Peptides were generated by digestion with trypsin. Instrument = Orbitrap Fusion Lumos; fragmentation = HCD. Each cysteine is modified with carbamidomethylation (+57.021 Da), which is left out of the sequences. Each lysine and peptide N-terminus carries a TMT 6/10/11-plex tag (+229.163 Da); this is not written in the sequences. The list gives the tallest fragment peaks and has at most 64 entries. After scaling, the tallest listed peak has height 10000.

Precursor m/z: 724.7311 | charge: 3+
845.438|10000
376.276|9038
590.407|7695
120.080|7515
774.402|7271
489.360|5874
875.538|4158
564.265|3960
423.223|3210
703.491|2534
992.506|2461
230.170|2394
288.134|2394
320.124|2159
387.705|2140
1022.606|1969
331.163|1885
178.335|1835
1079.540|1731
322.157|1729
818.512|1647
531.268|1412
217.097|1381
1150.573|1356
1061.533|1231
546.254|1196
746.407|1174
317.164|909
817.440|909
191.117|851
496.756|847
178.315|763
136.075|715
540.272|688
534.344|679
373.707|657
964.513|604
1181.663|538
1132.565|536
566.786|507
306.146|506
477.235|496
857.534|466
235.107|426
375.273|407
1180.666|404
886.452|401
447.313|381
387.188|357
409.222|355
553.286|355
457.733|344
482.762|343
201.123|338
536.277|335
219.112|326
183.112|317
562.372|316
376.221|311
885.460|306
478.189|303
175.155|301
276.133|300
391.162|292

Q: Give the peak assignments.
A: 120.080 = F immonium, 191.117 = internal-AF-CO, 217.097 = internal-FS-H2O, 219.112 = internal-AF, 230.170 = tag ion, 235.107 = internal-FS, 276.133 = internal-AFG, 288.134 = internal-AFS-H2O, 306.146 = internal-AFS, 320.124 = internal-FGD, 376.276 = y1, 387.188 = internal-GDLT, 391.162 = internal-AFGD, 477.235 = b2, 489.360 = y2, 546.254 = b3-H2O, 564.265 = b3, 590.407 = y3, 703.491 = y4, 746.407 = a5, 774.402 = b5, 817.440 = a6, 818.512 = y5, 845.438 = b6, 857.534 = y6-H2O, 875.538 = y6, 964.513 = a7, 992.506 = b7, 1022.606 = y7, 1061.533 = b8-H2O, 1079.540 = b8, 1132.565 = b9-H2O, 1150.573 = b9, 1180.666 = y9, 1181.663 = y9 isotope

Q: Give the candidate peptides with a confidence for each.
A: SCSPLAFSAFGDLTIK, 99%

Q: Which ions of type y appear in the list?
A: y1, y2, y3, y4, y5, y6, y7 and y9.

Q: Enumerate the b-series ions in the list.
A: b2, b3, b5, b6, b7, b8 and b9.

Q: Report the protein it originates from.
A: Multivesicular body subunit 12A (MVB12A, Q96EY5), residues 230 to 245.

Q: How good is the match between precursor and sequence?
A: Calculated m/z: 724.7307; error: +0.6 ppm.